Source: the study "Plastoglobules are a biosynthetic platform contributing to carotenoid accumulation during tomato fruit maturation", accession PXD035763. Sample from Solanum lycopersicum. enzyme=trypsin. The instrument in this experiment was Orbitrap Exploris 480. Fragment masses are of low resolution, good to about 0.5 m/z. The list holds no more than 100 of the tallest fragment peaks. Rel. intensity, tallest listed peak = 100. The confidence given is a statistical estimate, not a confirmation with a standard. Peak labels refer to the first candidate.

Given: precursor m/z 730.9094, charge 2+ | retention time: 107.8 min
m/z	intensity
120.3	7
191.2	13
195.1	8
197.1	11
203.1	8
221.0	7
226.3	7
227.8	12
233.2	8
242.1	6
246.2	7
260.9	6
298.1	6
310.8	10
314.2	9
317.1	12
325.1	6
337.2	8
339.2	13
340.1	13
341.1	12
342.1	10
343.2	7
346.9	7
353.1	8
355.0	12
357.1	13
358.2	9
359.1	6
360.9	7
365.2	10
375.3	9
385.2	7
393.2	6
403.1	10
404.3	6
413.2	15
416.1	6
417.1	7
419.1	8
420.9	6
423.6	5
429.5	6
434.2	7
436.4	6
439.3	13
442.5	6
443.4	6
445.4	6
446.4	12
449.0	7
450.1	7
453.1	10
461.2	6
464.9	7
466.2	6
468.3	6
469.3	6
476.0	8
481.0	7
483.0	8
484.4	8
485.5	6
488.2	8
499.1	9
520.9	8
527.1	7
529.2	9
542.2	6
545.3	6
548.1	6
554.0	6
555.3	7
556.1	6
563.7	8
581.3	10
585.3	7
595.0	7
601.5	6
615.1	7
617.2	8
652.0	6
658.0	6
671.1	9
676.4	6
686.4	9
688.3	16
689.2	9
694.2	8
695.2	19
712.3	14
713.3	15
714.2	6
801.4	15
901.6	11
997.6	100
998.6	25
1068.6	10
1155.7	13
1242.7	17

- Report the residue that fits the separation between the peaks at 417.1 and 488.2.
  Delta = 71.1; match: alanine (A) (residue mass 71.0).

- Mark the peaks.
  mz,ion
417.1,y3
488.2,y4
601.5,y5
688.3,y6
801.4,y7
997.6,y9
1068.6,y10
1155.7,y11
1242.7,y12
393.2,b4
191.2,a2
365.2,a4
689.2,y6 isotope
998.6,y9 isotope

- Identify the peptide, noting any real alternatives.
  AFSSAPVISLAIER
P(correct): 99%

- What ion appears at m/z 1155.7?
  At m/z 1155.7: y11, corresponding to the last 11 residues (SAPVISLAIER), charge 1+.

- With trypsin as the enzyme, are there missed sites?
  No site was missed.